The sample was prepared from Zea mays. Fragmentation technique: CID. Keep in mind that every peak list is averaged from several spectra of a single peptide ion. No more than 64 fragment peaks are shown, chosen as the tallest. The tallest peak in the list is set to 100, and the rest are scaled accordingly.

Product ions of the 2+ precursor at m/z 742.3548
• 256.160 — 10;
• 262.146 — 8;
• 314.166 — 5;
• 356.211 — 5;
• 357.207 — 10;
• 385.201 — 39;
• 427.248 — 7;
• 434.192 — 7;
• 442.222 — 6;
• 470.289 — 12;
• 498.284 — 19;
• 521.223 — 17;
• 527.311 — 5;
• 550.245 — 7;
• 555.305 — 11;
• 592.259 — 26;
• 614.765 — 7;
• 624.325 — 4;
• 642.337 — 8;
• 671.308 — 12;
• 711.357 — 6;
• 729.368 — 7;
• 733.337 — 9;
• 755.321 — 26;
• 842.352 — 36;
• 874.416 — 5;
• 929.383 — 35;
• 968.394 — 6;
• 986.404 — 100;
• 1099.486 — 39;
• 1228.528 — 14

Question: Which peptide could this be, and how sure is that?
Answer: AALELGSSYASGDSR
P(correct): 99%
Lower-ranked matches: -

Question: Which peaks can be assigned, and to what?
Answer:
986.404 y10
1099.486 y11
385.201 b4
842.352 y8
929.383 y9
592.259 y6
755.321 y7
498.284 b5
521.223 y5
1228.528 y12
470.289 a5
671.308 y13^2
555.305 b6
357.207 a4
256.160 b3
733.337 precursor-H2O^2
262.146 y2
642.337 b7
434.192 y4
427.248 ALEL internal
614.765 y12^2
729.368 b8
550.245 y11^2
711.357 b8-H2O
968.394 y10-H2O
314.166 ALE internal
356.211 LEL internal
527.311 a6
874.416 b9-H2O
624.325 b7-H2O

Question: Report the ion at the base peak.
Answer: You are looking at y10 at m/z 986.404, which corresponds to the last 10 residues (GSSYASGDSR), charge 1+.

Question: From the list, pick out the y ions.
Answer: y2, y4, y5, y6, y7, y8, y9, y10, y11, y12 and y13.

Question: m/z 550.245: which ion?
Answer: m/z 550.245 is labelled y11^2, which refers to the last 11 residues (LGSSYASGDSR), charge 2+.

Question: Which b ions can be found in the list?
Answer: b3, b4, b5, b6, b7 and b8.